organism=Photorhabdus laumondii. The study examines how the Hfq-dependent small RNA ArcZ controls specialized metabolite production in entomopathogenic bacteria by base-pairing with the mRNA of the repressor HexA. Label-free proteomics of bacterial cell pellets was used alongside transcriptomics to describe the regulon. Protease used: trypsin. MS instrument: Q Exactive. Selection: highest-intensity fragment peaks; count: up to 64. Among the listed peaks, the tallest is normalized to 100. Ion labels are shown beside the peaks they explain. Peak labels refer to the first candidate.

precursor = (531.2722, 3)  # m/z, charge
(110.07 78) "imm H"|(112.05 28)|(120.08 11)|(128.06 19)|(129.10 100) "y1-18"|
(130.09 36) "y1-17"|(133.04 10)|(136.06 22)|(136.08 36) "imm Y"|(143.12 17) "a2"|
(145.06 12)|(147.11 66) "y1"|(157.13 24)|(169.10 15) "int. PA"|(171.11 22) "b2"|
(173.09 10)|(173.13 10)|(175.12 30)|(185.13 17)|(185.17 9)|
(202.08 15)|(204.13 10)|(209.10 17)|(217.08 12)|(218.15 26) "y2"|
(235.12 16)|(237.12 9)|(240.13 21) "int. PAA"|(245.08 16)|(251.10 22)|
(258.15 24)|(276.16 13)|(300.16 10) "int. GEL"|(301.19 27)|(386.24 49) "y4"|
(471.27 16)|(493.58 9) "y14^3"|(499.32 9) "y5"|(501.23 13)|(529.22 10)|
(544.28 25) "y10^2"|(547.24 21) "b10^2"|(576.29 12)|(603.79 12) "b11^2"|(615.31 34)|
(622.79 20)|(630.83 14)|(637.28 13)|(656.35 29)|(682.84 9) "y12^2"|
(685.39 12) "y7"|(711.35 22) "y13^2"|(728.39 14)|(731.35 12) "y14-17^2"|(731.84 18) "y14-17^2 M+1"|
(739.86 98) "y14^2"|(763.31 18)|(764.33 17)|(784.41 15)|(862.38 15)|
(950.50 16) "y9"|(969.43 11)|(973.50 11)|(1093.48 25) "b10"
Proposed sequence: LGGNYHHQGELPAAK
Assignment confidence: 99%
Molecular formula: C70H106N22O21
Precursor mass error: +2.8 ppm
Matched intensity: 54%
Source protein: Bifunctional protein PutA (putA, A0A6L9JJ78)
Order taken from the database: N4-Y5, H7-Q8, G9-E10, P12-A13